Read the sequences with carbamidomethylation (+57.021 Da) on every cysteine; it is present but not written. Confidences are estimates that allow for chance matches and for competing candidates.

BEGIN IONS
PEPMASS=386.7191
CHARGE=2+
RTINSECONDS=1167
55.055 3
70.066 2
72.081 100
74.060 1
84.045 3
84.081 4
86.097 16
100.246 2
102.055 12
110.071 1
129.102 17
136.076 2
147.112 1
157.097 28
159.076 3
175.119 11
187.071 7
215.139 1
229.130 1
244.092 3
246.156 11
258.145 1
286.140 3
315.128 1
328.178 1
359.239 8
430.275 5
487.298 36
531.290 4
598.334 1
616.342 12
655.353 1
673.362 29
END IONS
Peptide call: VGEGALAR (near certain)
Precursor error: -0.3 ppm
Matched intensity: 94%
Backbone bonds with an ion: 7 of 7
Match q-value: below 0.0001
Measured neutral mass: 771.424 Da
Ion assignments:
| m/z | ion |
|---|---|
| 72.081 | imm(V) |
| 487.298 | y5 |
| 673.362 | y7 |
| 157.097 | b2 |
| 129.102 | a2 |
| 86.097 | imm(L/I) |
| 616.342 | y6 |
| 102.055 | imm(E) |
| 246.156 | y2 |
| 175.119 | y1 |
| 359.239 | y3 |
| 187.071 | internal GE |
| 430.275 | y4 |
| 286.140 | b3 |
| 244.092 | internal GEG |
| 159.076 | internal GE-CO |
| 84.045 | imm(E-H2O) |
| 655.353 | y7-H2O |
| 328.178 | y7-H2O²⁺ |
| 258.145 | a3 |
| 598.334 | y6-H2O |
| 229.130 | y2-NH3 |
| 315.128 | internal GEGA |

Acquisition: Sample organism: Nasonia vitripennis. Cleavage enzyme: trypsin. Instrument = Q Exactive HF.